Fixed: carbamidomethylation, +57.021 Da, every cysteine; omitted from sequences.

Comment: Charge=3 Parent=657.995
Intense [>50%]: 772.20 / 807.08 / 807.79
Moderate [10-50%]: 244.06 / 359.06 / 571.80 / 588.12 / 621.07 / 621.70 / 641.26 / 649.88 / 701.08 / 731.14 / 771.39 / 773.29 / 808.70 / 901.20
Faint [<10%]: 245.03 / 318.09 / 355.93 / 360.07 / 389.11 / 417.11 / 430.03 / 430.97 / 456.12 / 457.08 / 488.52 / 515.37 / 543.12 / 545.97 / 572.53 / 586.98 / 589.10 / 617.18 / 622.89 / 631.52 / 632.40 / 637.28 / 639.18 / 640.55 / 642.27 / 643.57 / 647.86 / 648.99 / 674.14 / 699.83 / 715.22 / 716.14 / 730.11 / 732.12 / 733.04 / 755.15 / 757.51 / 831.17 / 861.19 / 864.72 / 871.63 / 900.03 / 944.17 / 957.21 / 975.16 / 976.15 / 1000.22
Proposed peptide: TENQDAIDAAIVGMLADPK [99%]
Modifications: none
Theoretical neutral mass: 1970.9619 Da
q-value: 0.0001
Measured neutral mass: 1970.963 Da
Order not shown by the fragments: T1-D5, A6-I7, D8-I11, P18-K19
What each peak is: 244.06 = y2; 359.06 = y3; 360.07 = y3 isotope; 430.03 = y4; 571.80 = b11^2; 588.12 = b5; 589.10 = b5 isotope; 621.70 = b12^2; 649.88 = b13^2; 674.14 = y6; 715.22 = b14^2; 731.14 = y7; 732.12 = y7 isotope; 772.20 = b7; 773.29 = b7 isotope; 807.79 = b16^2

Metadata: Cleaved with trypsin. Dissociation method: CID. Fragments were measured at unit resolution, so match them within 0.5 m/z.